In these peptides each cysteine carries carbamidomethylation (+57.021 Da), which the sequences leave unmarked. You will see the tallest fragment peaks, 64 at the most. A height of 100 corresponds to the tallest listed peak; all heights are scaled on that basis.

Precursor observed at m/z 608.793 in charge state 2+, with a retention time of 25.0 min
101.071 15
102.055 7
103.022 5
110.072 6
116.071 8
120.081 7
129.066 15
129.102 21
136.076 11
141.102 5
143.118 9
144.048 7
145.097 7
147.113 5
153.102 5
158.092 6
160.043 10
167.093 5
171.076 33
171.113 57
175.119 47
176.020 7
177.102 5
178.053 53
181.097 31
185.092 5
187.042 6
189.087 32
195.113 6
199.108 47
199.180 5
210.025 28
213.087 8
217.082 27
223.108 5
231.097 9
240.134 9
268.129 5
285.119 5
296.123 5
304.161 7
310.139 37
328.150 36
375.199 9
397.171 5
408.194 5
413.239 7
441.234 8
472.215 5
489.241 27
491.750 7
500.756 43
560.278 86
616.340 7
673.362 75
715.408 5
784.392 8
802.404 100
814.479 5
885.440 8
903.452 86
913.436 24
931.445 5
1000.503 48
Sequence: TDPTEIANAER, probability 0.99
Chemical formula: C49H81N15O21
Calculated monoisotopic mass: 1215.5731 Da
Backbone bonds with an ion: 9 of 10
Precursor neutral mass: 1215.571 Da
Matched peaks: [(102.055, "immonium E"), (158.092, "y1-17"), (171.113, "internal PT-28"), (175.119, "y1"), (181.097, "internal PT-18"), (185.092, "internal DP-28"), (189.087, "a2"), (199.108, "internal PT"), (213.087, "internal DP"), (217.082, "b2"), (231.097, "internal TE"), (296.123, "b3-18"), (304.161, "y2"), (310.139, "internal PTE-18"), (328.150, "internal PTE"), (375.199, "y3"), (397.171, "b4-18"), (441.234, "internal PTEI"), (472.215, "y4-17"), (489.241, "y4"), (491.750, "y9-18^2+"), (500.756, "y9^2+"), (560.278, "y5"), (673.362, "y6"), (784.392, "y7-18"), (802.404, "y7"), (885.440, "y8-18"), (903.452, "y8"), (1000.503, "y9")]

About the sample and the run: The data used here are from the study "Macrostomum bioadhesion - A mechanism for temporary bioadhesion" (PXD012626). The sample was sourced from Macrostomum lignano. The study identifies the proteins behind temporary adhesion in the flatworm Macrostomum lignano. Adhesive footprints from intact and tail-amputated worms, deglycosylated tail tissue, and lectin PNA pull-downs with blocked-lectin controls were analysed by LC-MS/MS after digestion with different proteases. Sample conditions: strain: DV1; material: adhesive footprints. The protein sample was treated with trypsin for digestion. Acquisition: HCD on Q Exactive.